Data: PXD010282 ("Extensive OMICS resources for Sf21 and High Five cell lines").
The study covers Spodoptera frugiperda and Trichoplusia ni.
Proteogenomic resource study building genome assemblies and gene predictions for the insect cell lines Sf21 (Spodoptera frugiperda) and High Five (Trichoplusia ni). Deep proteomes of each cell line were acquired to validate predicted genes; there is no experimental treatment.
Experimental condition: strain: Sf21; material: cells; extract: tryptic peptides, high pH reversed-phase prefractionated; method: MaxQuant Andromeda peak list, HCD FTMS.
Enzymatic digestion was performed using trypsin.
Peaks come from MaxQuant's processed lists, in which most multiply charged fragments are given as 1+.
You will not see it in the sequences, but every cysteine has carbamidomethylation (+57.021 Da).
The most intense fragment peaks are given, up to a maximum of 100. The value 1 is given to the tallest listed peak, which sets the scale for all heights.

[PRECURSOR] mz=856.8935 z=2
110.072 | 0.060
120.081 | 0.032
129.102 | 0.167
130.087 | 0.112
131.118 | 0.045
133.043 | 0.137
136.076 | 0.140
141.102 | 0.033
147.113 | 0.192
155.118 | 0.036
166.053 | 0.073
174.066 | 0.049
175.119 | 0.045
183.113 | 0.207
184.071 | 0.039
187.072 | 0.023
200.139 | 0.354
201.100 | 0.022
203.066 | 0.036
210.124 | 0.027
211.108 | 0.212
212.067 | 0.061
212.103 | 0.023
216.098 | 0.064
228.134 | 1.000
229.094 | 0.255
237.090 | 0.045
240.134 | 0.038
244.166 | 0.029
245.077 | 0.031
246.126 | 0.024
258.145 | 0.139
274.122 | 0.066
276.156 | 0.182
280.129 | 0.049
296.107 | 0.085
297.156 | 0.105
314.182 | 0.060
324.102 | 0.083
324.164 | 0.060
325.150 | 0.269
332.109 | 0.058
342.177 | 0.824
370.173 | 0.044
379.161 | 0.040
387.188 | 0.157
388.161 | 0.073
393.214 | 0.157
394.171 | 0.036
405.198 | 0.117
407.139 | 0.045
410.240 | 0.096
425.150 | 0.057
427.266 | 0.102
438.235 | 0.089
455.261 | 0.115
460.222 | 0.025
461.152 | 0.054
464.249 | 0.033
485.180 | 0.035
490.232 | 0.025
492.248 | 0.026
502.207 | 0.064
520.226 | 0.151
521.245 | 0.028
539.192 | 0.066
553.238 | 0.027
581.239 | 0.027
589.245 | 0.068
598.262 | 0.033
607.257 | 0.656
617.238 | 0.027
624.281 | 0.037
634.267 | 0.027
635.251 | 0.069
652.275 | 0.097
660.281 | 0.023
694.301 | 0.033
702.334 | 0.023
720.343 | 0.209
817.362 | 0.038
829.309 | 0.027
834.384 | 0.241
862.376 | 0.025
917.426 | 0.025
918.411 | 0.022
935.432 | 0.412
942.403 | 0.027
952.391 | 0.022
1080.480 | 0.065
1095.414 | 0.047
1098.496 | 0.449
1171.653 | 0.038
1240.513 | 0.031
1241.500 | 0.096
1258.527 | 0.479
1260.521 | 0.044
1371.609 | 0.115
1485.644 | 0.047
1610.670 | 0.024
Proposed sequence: LNNLCYTNISDEEK [0.50]; else INNLCYTNISDEEK [0.50]
The sequence fits with Ile and with Leu.
Neutral mass: 1711.772 Da
Fragment ions (first sequence):
m/z 129.102: y1-H2O
m/z 130.087: y1-NH3
m/z 133.043: immonium C(cam)
m/z 136.076: immonium Y
m/z 147.113: y1
m/z 200.139: a2
m/z 201.100: NN-CO internal
m/z 203.066: SD internal
m/z 210.124: b2-H2O
m/z 211.108: b2-NH3
m/z 216.098: TN internal
m/z 228.134: b2
m/z 229.094: NN internal
m/z 245.077: DE internal
m/z 246.126: LC-CO internal
m/z 258.145: y2-H2O
m/z 274.122: LC internal
m/z 276.156: y2
m/z 296.107: CY-CO internal
m/z 314.182: a3
m/z 324.102: CY internal
m/z 324.164: b3-H2O
m/z 325.150: b3-NH3
m/z 332.109: SDE internal
m/z 342.177: b3
m/z 379.161: YTN internal
m/z 387.188: y3-H2O
m/z 405.198: y3
m/z 407.139: CYT-H2O internal
m/z 425.150: CYT internal
m/z 427.266: a4
m/z 438.235: b4-NH3
m/z 455.261: b4
m/z 461.152: SDEE internal
m/z 492.248: YTNI internal
m/z 502.207: NNLC internal
m/z 520.226: y4
m/z 539.192: CYTN internal
m/z 589.245: y5-H2O
m/z 598.262: b5-NH3
m/z 607.257: y5
m/z 702.334: y6-H2O
m/z 720.343: y6
m/z 817.362: y7-NH3
m/z 834.384: y7
m/z 862.376: b7-NH3
m/z 917.426: y8-H2O
m/z 918.411: y8-NH3
m/z 935.432: y8
m/z 1080.480: y9-H2O
m/z 1098.496: y9
m/z 1240.513: y10-H2O
m/z 1241.500: y10-NH3
m/z 1258.527: y10
m/z 1371.609: y11
m/z 1485.644: y12